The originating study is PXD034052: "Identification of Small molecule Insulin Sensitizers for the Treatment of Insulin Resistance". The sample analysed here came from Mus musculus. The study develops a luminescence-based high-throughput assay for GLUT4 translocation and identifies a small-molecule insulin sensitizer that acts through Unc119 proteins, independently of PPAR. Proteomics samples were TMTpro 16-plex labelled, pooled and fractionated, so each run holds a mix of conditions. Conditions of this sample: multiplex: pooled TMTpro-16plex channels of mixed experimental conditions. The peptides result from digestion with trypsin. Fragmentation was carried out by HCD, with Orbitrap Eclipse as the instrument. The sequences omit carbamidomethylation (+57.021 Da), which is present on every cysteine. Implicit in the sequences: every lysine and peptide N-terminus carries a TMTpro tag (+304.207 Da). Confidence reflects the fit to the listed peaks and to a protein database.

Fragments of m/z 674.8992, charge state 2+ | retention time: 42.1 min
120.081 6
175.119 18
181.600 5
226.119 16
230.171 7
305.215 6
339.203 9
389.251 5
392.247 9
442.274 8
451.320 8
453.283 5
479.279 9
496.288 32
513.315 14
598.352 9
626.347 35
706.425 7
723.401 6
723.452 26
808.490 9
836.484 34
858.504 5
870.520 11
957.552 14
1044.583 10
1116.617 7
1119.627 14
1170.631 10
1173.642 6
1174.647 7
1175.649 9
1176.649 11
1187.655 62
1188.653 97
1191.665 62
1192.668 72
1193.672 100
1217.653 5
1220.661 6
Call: SSFPLPQLR (almost certain, 99%)
Chemical formula: C56[13C]7H102N14[15N]2O16; Theoretical neutral mass: 1347.7835 Da; Bonds covered: 6 of 8; Protein: Protein PRRC2B (Prrc2b, Q7TPM1); Protein's organism: Mus musculus; Neutral mass: 1347.784 Da
Assignments:
m/z 175.119: y1
m/z 513.315: y4
m/z 723.452: y6
m/z 870.520: y7
m/z 957.552: y8
m/z 392.247: b1
m/z 479.279: b2
m/z 626.347: b3
m/z 723.401: b4
m/z 836.484: b5
m/z 496.288: y4-NH3
m/z 706.425: y6-NH3
m/z 598.352: a3
m/z 808.490: a5
m/z 339.203: internal-LPQ
m/z 120.081: immonium F
m/z 305.215: whole tag